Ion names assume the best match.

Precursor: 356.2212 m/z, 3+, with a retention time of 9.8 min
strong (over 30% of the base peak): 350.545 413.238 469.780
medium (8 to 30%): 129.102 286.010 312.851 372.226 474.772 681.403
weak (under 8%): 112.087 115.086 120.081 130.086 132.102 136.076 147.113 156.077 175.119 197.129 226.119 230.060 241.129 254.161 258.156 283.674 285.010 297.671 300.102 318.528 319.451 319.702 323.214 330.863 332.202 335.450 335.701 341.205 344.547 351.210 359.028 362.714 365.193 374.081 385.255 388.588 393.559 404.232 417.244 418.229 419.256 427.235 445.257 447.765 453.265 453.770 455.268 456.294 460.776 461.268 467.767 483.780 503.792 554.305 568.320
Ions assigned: 112.087 -> immonium R-NH3, 132.102 -> y1, 226.119 -> int. PQ, 254.161 -> int. RP, 258.156 -> int. TR, 297.671 -> b5-NH3²⁺, 341.205 -> y6²⁺, 350.545 -> p-NH3³⁺, 385.255 -> y3, 419.256 -> y7²⁺, 456.294 -> y4, 460.776 -> y8-H2O²⁺, 461.268 -> y8-NH3²⁺, 469.780 -> y8²⁺, 681.403 -> y6
Interpretation: KTRPQAPRL
Confidence: confident
Modifications: none; Chemical formula: C46H83N17O12; Theoretical neutral mass: 1065.6407 Da; Precursor mass error: +1.0 ppm; Share of listed intensity explained: 45%; From protein: Endoplasmic reticulum junction formation protein lunapark (LNPK, Q9C0E8); Protein positions: 309-317; Protein's organism: Homo sapiens; Order not fixed by the main ion series: P4-Q5, P7-R8

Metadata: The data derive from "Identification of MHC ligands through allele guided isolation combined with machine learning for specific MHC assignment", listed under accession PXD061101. The sample is from Homo sapiens. Conditions of this sample: strain: LP-1; material: cell line MHC class I immunopeptides; extract: sequential acetonitrile elution (mix). Protease: none. These are HCD spectra acquired on Q Exactive.